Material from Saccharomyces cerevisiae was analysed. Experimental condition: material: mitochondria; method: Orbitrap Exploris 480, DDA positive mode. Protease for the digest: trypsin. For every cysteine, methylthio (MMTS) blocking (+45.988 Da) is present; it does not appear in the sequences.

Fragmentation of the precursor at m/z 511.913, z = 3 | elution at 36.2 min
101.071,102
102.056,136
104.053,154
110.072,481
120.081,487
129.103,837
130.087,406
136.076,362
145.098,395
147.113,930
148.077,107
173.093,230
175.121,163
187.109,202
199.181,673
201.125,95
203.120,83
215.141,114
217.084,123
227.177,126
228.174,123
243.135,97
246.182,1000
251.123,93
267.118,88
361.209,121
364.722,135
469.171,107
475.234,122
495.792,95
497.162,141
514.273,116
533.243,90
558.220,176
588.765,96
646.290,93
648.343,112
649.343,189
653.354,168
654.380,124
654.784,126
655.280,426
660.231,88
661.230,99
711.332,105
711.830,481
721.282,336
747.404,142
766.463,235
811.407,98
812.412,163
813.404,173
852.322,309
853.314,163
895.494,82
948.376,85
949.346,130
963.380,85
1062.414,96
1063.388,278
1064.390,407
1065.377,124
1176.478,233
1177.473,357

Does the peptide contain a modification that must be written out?
None.

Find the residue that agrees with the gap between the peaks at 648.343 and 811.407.
Gap: 163.064 | Match: tyrosine (Y) | Residue mass: 163.063

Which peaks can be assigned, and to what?
  147.113 y1
  246.182 y2
  361.209 y3
  648.343 y6
  811.407 y7
  227.177 b2
  129.103 y1-H2O
  130.087 y1-NH3
  199.181 a2
  497.162 internal DEDH
  102.056 imm. E
  104.053 imm. M
  110.072 imm. H
  136.076 imm. Y

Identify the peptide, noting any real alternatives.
{"ILDEDHYGMVDVK": "99%"}